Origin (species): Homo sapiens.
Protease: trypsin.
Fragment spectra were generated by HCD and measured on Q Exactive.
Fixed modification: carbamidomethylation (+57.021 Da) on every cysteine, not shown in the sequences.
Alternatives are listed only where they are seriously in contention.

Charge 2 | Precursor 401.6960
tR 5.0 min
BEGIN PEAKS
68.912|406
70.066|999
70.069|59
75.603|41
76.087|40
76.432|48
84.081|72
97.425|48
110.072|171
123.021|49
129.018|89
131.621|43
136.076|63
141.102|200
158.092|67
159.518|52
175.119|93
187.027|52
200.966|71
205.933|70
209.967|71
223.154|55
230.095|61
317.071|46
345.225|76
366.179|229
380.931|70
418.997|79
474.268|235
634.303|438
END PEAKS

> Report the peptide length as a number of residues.
Residues: 7.

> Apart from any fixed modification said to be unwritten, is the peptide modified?
None.

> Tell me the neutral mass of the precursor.
801.377 Da, from (m/z − 1.00728) × 2.

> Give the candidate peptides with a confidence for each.
APCEAVR - almost certain

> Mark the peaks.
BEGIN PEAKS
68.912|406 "unassigned"
70.066|999 "imm. P"
70.069|59 "unassigned"
75.603|41 "unassigned"
76.087|40 "unassigned"
76.432|48 "unassigned"
84.081|72 "unassigned"
97.425|48 "unassigned"
110.072|171 "unassigned"
123.021|49 "unassigned"
129.018|89 "unassigned"
131.621|43 "unassigned"
136.076|63 "unassigned"
141.102|200 "a2+"
158.092|67 "y1-NH3+"
159.518|52 "unassigned"
175.119|93 "y1+"
187.027|52 "unassigned"
200.966|71 "unassigned"
205.933|70 "unassigned"
209.967|71 "unassigned"
223.154|55 "unassigned"
230.095|61 "unassigned"
317.071|46 "unassigned"
345.225|76 "y3+"
366.179|229 "y6++"
380.931|70 "unassigned"
418.997|79 "unassigned"
474.268|235 "y4+"
634.303|438 "y5+"
END PEAKS

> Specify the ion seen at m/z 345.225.
The signal at m/z 345.225 corresponds to y3+, namely the last 3 residues (AVR), charge 1+.

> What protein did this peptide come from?
Secreted frizzled-related protein 4 (SFRP4, Q6FHJ7), residues 22 to 28.

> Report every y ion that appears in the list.
y1, y3, y4, y5 and y6.

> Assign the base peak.
That peak, m/z 70.066, is imm. P: the immonium ion of proline.